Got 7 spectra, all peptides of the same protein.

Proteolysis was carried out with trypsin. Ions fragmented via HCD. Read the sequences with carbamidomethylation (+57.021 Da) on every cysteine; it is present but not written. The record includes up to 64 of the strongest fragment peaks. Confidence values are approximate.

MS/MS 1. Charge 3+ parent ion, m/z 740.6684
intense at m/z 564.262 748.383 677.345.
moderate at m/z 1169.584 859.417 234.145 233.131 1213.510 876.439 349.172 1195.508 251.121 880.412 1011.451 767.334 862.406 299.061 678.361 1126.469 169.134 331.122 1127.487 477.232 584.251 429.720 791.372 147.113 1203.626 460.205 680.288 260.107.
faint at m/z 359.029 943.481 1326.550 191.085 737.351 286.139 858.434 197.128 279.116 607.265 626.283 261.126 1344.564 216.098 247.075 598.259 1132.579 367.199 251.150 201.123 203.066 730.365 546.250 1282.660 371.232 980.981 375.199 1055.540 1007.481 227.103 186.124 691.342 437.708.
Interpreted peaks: 147.113 (y1), 234.145 (y2), 349.172 (y3), 477.232 (y4), 564.262 (y5), 677.345 (y6), 748.383 (y7), 876.439 (y8), 1007.481 (y9), 680.288 (b6), 767.334 (b7), 880.412 (b8), 1011.451 (b9), 1126.469 (b10), 1213.510 (b11), 607.265 (b11²⁺), 1344.564 (b12), 460.205 (y4-NH3), 546.250 (y5-H2O), 730.365 (y7-H2O), 858.434 (y8-H2O), 859.417 (y8-NH3), 429.720 (y8-H2O²⁺), 862.406 (b8-H2O), 1195.508 (b11-H2O), 598.259 (b11-H2O²⁺), 1326.550 (b12-H2O), 201.123 (internal-SL), 203.066 (internal-DS), 216.098 (internal-SQ), 247.075 (internal-MD), 251.150 (internal-IH), 260.107 (internal-MQ), 331.122 (internal-SQD)
Plausible peptides:
#1 GDQEIHSLMDSMQAISQDSK: almost certain, 99%

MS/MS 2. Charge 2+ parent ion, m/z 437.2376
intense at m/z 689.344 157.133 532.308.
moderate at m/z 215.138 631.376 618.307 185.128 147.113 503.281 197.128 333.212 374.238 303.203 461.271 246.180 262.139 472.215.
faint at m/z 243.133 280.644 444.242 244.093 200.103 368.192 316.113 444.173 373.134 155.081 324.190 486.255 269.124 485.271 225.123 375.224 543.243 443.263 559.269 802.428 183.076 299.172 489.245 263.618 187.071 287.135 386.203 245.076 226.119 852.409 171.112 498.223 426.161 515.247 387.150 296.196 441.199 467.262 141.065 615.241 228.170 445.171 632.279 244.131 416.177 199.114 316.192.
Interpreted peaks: 147.113 (y1), 246.180 (y2), 303.203 (y3), 374.238 (y4), 503.281 (y5), 618.307 (y6), 689.344 (y7), 802.428 (y8), 185.128 (b2), 485.271 (y5-H2O), 486.255 (y5-NH3), 157.133 (a2), 228.170 (a3), 187.071 (internal-AD), 245.076 (internal-DE), 316.113 (internal-ADE), 373.134 (internal-DEAG), 387.150 (internal-ADEA)
Plausible peptides:
#1 ALADEAGVK: almost certain, 99%

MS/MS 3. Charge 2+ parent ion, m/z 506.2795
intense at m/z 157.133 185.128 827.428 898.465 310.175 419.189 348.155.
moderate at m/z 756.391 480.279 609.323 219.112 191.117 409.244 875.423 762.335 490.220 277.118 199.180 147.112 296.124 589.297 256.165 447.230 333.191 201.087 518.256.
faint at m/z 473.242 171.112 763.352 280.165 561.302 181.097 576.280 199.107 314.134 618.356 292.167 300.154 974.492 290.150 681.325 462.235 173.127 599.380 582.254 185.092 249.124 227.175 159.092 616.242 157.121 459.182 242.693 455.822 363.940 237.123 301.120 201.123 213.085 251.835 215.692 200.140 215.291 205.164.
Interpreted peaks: 147.112 (y1), 310.175 (y2), 409.244 (y3), 480.279 (y4), 609.323 (y5), 756.391 (y6), 827.428 (y7), 898.465 (y8), 185.128 (b2), 256.165 (b3), 292.167 (y2-H2O), 157.133 (a2), 171.112 (internal-AV), 191.117 (internal-AF-CO), 201.087 (internal-EA), 219.112 (internal-AF), 249.124 (internal-FE-CO), 277.118 (internal-FE), 290.150 (internal-AAF), 300.154 (internal-EAV), 348.155 (internal-AFE), 419.189 (internal-AAFE)
Plausible peptides:
#1 IAAFEAVYK: almost certain, 99%
Another precursor seems to contribute: LLDPTVIGEEHYK (3+), giving 227.175 (b2), 576.280 (y4), 762.335 (y6), 875.423 (y7), 974.492 (y8)

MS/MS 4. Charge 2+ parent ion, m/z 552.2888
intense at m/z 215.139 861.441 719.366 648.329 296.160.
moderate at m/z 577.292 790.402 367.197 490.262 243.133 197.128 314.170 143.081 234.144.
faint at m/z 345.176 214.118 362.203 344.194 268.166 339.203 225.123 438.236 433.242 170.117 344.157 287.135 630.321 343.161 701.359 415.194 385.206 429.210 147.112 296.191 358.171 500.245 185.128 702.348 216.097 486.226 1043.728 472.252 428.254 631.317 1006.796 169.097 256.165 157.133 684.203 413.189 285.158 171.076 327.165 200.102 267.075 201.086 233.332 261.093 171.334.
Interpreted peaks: 147.112 (y1), 234.144 (y2), 362.203 (y3), 433.242 (y4), 490.262 (y5), 577.292 (y6), 648.329 (y7), 719.366 (y8), 790.402 (y9), 861.441 (y10), 243.133 (b2), 314.170 (b3), 385.206 (b4), 344.194 (y3-H2O), 345.176 (y3-NH3), 472.252 (y5-H2O), 630.321 (y7-H2O), 701.359 (y8-H2O), 225.123 (b2-H2O), 296.160 (b3-H2O), 367.197 (b4-H2O), 438.236 (b5-H2O), 215.139 (a2), 143.081 (internal-AA), 157.133 (internal-IA-CO), 185.128 (internal-IA), 200.102 (internal-AQ), 214.118 (internal-AAA), 216.097 (internal-QS), 256.165 (internal-IAA), 285.158 (internal-AAAA), 287.135 (internal-AQS), 344.157 (internal-SGAQ)
Plausible peptides:
#1 EIAAAASGAQSK: almost certain, 99%

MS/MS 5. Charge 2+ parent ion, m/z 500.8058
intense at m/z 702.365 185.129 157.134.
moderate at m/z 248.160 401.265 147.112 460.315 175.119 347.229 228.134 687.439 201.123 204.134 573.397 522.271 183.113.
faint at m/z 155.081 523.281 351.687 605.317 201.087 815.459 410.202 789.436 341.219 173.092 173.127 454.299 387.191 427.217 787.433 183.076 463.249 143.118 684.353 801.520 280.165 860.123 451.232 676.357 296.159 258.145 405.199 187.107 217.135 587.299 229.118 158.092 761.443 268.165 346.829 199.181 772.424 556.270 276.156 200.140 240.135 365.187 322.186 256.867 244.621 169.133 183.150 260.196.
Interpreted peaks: 147.112 (y1), 248.160 (y2), 347.229 (y3), 460.315 (y4), 573.397 (y5), 687.439 (y6), 201.087 (b2), 183.076 (b2-H2O), 296.159 (b3-H2O), 410.202 (b4-H2O), 173.092 (a2), 341.219 (internal-LNI), 454.299 (internal-LNIL)
Plausible peptides:
#1 EALNILVTK: almost certain, 99%

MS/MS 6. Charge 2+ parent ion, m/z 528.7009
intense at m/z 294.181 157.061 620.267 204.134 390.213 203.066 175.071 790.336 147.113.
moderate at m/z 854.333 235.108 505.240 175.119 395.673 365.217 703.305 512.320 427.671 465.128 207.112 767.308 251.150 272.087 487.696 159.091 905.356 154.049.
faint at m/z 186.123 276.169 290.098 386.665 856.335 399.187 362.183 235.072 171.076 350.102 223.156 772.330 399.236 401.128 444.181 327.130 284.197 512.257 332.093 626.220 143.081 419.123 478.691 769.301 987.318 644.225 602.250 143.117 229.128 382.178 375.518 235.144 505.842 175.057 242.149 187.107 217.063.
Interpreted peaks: 147.113 (y1), 204.134 (y2), 390.213 (y3), 505.240 (y4), 620.267 (y5), 767.308 (y6), 854.333 (y7), 427.671 (y7²⁺), 203.066 (b2), 290.098 (b3), 186.123 (y2-H2O), 187.107 (y2-NH3), 602.250 (y5-H2O), 703.305 (y6-CH4SO), 790.336 (y7-CH4SO), 395.673 (y7-CH4SO²⁺), 272.087 (b3-H2O), 419.123 (b4-H2O), 175.071 (a2), 217.063 (internal-SM[+15.9949]-H2O), 235.072 (internal-SM[+15.9949]), 332.093 (internal-DSM[+15.9949]-H2O), 350.102 (internal-DSM[+15.9949]), 465.128 (internal-DSM[+15.9949]D), 159.091 (W immonium)
Plausible peptides:
#1 SDSM[+15.9949]DDWGK: almost certain, 99%

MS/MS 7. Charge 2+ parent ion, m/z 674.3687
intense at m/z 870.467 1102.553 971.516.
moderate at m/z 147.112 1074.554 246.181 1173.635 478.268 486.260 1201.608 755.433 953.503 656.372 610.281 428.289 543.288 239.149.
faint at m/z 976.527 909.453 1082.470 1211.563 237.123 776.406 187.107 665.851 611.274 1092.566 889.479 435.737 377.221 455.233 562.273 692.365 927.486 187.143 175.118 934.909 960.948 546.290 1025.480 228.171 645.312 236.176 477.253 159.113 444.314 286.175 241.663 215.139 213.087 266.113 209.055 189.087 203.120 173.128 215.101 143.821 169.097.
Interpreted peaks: 147.112 (y1), 246.181 (y2), 377.221 (y3), 478.268 (y4), 692.365 (y6), 1092.566 (y10), 543.288 (b5), 656.372 (b6), 755.433 (b7), 870.467 (b8), 435.737 (b8²⁺), 971.516 (b9), 486.260 (b9²⁺), 1102.553 (b10), 228.171 (y2-H2O), 1074.554 (y10-H2O), 239.149 (b2-NH3), 953.503 (b9-H2O), 477.253 (b9-H2O²⁺), 665.851 (precursor-NH3²⁺), 187.107 (internal-VD-CO), 215.101 (internal-VD)
Plausible peptides:
#1 VRGTEIVDTMVK: almost certain, 99%

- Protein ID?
  Methyl-accepting chemotaxis protein (mcpA, Q6URH8, Bdellovibrio bacteriovorus).

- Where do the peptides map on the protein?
  ALADEAGVK (64-72), IAAFEAVYK (74-82), EALNILVTK (102-110), VRGTEIVDTMVK (116-127), GDQEIHSLMDSMQAISQDSK (254-273), EIAAAASGAQSK (438-449), SDSMDDWGK (476-484).

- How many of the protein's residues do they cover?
  80 of the 491 residues, or 16%.